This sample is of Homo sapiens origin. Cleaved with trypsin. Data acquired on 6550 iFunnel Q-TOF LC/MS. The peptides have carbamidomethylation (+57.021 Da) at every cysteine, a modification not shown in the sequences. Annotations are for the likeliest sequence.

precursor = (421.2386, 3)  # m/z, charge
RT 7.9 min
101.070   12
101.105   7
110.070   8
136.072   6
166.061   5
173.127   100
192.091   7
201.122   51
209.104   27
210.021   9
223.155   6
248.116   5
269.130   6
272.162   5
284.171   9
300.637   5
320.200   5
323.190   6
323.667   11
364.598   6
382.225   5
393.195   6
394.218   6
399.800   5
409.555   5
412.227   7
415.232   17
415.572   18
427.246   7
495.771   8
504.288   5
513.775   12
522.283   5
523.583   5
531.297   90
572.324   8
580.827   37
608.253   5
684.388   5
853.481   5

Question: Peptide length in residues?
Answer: 11 residues.

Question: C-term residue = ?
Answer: Lysine [K].

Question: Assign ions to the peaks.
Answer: 284.171 is y2 +HK, 412.227 is y3 +Q, 853.481 is y7, 427.246 is y7++, 495.771 is y8++ +H, 531.297 is y9++ +A, 580.827 is y10++ +V, 201.122 is b2 +TV, 272.162 is b3 +A, 394.218 is y3-H2O, 522.283 is y9-H2O++, 572.324 is y10-NH3++, 504.288 is b5-H2O, 173.127 is a2, 415.232 is precursor-H2O+++, 209.104 is internal AH, 101.070 is Imm-Q, 101.105 is Imm-K, 110.070 is Imm-H

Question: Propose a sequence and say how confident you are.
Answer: TVAHLQTVQHK
Conf.: secure

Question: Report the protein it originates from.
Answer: Long-chain specific acyl-CoA dehydrogenase, mitochondrial (ACADL, P28330), residues 323 to 333.

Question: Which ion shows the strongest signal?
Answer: You are looking at a2 at m/z 173.127, which corresponds to the first 2 residues (TV), charge 1+, minus CO.